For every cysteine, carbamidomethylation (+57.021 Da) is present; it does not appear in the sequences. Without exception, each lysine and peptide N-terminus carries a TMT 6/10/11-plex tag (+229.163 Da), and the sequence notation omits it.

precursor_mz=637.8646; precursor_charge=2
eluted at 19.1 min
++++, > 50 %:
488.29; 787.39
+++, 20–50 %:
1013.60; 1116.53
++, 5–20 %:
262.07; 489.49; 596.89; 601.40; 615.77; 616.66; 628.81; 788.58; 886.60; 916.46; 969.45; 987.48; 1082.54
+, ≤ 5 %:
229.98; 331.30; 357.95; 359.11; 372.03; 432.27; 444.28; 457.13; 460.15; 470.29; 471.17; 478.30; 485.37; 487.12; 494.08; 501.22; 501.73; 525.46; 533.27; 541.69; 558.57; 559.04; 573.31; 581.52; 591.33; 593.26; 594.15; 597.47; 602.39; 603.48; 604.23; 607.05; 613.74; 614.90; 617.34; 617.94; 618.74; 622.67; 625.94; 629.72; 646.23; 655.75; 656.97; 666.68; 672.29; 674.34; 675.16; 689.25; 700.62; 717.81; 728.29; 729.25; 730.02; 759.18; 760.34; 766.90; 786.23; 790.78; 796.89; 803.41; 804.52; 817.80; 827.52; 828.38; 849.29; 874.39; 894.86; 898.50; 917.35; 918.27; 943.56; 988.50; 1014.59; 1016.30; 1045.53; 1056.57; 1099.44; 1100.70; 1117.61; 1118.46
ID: EEIADVTIR (confidence 0.99)
Calculated mass: 1273.7081 Da; Mass error: +5.2 ppm; Explained intensity: 52%; Backbone bonds with an ion: 6 of 8; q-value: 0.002; Source protein: Shikimate kinase 1 (aroK, P0A6D9); Residues: 145-153; Order taken from the database: E2-I3, D5-V6
Assigned peaks:
m/z 674.34: y6+
m/z 916.46: y8+
m/z 359.11: b1+
m/z 601.40: b3+
m/z 672.29: b4+
m/z 886.60: b6+
m/z 987.48: b7+
m/z 1100.70: b8+
m/z 898.50: y8-H2O+
m/z 969.45: b7-H2O+
m/z 1082.54: b8-H2O+
m/z 488.29: y4+ or b2+
m/z 787.39: y7+ or b5+
m/z 628.81: parent-H2O++
m/z 602.39: b3+ M+1
m/z 675.16: y6+ M+1
m/z 917.35: y8+ M+1
m/z 988.50: b7+ M+1

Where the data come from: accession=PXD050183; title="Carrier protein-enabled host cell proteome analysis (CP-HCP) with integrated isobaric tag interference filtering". The specimen is from Escherichia coli. Experimental condition: strain: DH5-alpha; material: cell lysate digest; medium: LB broth. Protease: trypsin. These are CID spectra acquired on Orbitrap Fusion. Fragment m/z values are accurate only to about 0.5.